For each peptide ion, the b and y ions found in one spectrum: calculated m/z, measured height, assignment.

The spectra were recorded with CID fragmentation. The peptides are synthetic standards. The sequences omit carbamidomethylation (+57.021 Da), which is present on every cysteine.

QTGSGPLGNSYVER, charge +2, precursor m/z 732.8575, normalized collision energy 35
1336.649   3 y13; 1290.596   3 b13; 1235.601   11 y12;
1178.580   6 y11; 1091.548   17 y10; 1062.485   3 b11;
1034.526   19 y9; 937.474   3 y8; 899.422   3 b10;
824.390   100 y7; 767.368   14 y6; 698.347   6 b8;
668.828   11 y13^2; 653.325   33 y5; 641.325   6 b7;
618.304   28 y12^2; 589.794   6 y11^2; 566.293   19 y4;
546.278   14 y10^2; 517.767   11 y9^2; 412.698   3 y7^2;
403.230   17 y3; 374.167   3 b4; 304.162   17 y2

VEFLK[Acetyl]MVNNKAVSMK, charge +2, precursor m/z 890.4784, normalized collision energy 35
1633.844   14 b14; 1551.839   5 y13; 1502.804   13 b13;
1415.771   64 b12; 1404.770   16 y12; 1316.703   25 b11;
1291.686   53 y11; 1245.666   6 b10; 1121.581   100 y10;
1117.571   10 b9; 1003.528   7 b8; 990.540   70 y9;
840.944   20 y14^2; 817.426   11 b14^2; 790.417   34 b6;
777.429   32 y7; 776.423   99 y13^2; 751.905   19 b13^2;
708.389   5 b12^2; 702.889   29 y12^2; 663.386   12 y6;
659.376   18 b5; 658.855   10 b11^2; 646.347   22 y11^2;
623.337   3 b10^2; 561.294   4 y10^2; 559.289   4 b9^2;
535.291   21 y5; 502.268   2 b8^2; 495.774   2 y9^2;
489.271   25 b4; 464.254   16 y4; 446.239   7 y8^2;
445.246   1 b7^2; 389.218   4 y7^2; 376.187   16 b3;
365.185   37 y3; 278.153   5 y2

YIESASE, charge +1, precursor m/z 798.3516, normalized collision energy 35
651.298   75 b6; 564.266   100 b5; 522.204   38 y5;
493.229   27 b4; 406.197   22 b3; 393.162   12 y4;
277.155   19 b2; 235.092   7 y2

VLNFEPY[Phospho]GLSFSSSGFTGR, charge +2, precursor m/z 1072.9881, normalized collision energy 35
1818.773   2 y16; 1812.788   1 b16; 1671.705   3 y15;
1542.662   100 y14; 1445.610   3 y13; 1434.634   2 b12;
1347.602   2 b11; 1202.580   9 y12; 1200.534   3 b10;
1145.559   3 y11; 1113.502   7 b9; 1032.474   18 y10;
1023.454   2 y18^2; 1000.418   1 b8; 966.912   9 y17^2;
945.442   9 y9; 943.396   3 b7; 909.890   3 y16^2;
836.356   3 y15^2; 798.374   14 y8; 771.835   15 y14^2;
711.342   7 y7; 624.310   4 y6; 603.314   14 b5;
537.278   3 y5; 480.257   1 y4; 474.271   3 b4;
473.225   2 y9^2; 333.188   1 y3; 327.203   1 b3

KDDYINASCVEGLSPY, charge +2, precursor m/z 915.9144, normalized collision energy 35
1552.695   100 b14; 1465.663   74 b13; 1352.579   4 b12;
1309.609   4 y12; 1295.557   20 b11; 1196.525   19 y11;
1166.515   21 b10; 1082.482   5 y10; 1067.446   7 b9;
1011.445   20 y9; 924.413   1 y8; 907.416   13 b8;
825.377   24 b15^2; 820.384   32 b7; 776.851   22 b14^2;
764.383   7 y7; 749.346   8 b6; 733.335   14 b13^2;
676.793   2 b12^2; 665.314   12 y6; 648.282   1 b11^2;
635.304   26 b5; 536.271   4 y5; 522.219   4 b4;
366.166   35 y3; 359.156   1 b3; 279.134   35 y2

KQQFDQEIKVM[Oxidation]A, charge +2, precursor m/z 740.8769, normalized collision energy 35
1352.651   9 y11; 1244.663   22 b10; 1224.593   18 y10;
1145.595   39 b9; 1096.534   19 y9; 1017.500   74 b8;
949.466   16 y8; 904.416   24 b7; 834.439   28 y7;
775.373   13 b6; 706.380   50 y6; 696.353   100 b11^2;
676.829   32 y11^2; 647.315   64 b5; 622.835   44 b10^2;
612.800   9 y10^2; 577.338   34 y5; 573.301   9 b9^2;
548.771   3 y9^2; 532.288   8 b4; 509.254   3 b8^2;
475.237   1 y8^2; 464.254   42 y4; 452.712   2 b7^2;
388.190   1 b6^2; 385.219   3 b3; 336.159   18 y3;
257.161   5 b2; 237.090   9 y2

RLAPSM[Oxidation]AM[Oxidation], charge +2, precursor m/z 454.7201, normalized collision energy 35
743.387   35 b7; 672.350   26 b6; 639.248   8 y6;
568.211   89 y5; 525.314   4 b5; 471.158   3 y4;
438.282   4 b4; 384.126   4 y3; 372.197   5 b7^2;
341.230   100 b3; 336.679   2 b6^2; 270.192   8 b2;
237.090   18 y2; 166.053   16 y1

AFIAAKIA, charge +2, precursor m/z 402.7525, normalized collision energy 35
715.450   23 b7; 602.366   12 b6; 586.392   100 y6;
474.271   23 b5; 473.308   73 y5; 403.234   1 b4;
367.234   7 y7^2; 358.229   20 b7^2; 332.197   50 b3;
331.234   8 y3; 293.700   24 y6^2; 219.113   58 b2;
203.139   8 y2